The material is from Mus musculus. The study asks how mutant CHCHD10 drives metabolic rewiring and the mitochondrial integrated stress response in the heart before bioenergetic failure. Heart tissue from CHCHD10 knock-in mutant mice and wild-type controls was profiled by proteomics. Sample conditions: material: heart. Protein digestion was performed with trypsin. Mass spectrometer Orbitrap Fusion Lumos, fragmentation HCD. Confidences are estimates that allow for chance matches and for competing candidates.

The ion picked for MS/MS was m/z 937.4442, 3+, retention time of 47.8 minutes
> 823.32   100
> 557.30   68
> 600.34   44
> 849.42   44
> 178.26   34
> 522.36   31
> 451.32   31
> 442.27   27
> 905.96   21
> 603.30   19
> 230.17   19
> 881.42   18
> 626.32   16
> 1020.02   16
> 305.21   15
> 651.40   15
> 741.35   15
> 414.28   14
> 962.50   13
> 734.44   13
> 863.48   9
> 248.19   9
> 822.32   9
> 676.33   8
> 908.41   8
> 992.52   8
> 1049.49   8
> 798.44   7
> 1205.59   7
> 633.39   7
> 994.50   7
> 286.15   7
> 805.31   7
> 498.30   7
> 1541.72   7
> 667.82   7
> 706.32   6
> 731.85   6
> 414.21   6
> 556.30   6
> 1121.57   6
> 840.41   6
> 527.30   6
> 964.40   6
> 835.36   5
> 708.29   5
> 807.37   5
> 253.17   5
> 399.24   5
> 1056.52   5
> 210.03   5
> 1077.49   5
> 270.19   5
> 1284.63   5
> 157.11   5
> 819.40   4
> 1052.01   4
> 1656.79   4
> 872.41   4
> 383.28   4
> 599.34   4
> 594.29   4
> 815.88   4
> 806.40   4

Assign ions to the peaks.
451.32 [y(1) +K(tmtpro)], 522.36 [y(2) +A], 651.40 [y(3) +E], 798.44 [y(4) +M(ox)], 1056.52 [y(6) +EE], 881.42 [y(11)^2+], 994.50 [y(13)^2+ +LL], 1052.01 [y(14)^2+ +D], 442.27 [b(1) +(tmtpro)-H], 557.30 [b(2) +D], 708.29 [b(3) +C(triox)], 823.32 [b(4) +D], 1049.49 [b(6) +LL], 1205.59 [b(7) +R], 603.30 [b(7)^2+], 667.82 [b(8)^2+ +E], 731.85 [b(9)^2+ +Q], 633.39 [y(3)-18], 734.44 [y(4)-64], 863.48 [y(5)-64], 992.52 [y(6)-64], 1284.63 [y(8)-64], 849.42 [y(11)-64^2+], 872.41 [y(11)-18^2+], 962.50 [y(13)-64^2+], 1020.02 [y(14)-64^2+], 805.31 [b(4)-18], 594.29 [b(7)-18^2+], 414.28 [a(1)], 270.19 [internal LR], 286.15 [internal RE], 383.28 [internal LLR], 399.24 [internal LRE], 414.21 [internal REQ], 498.30 [internal DLLR], 527.30 [internal LREQ], 305.21 [intact tag]

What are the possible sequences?
(tmtpro)-HDC(triox)DLLREQYEEEM(ox)EAK(tmtpro)
Est. probability: 0.90

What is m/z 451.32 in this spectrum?
It is y(1) at m/z 451.32: the last residue (K), charge 1+.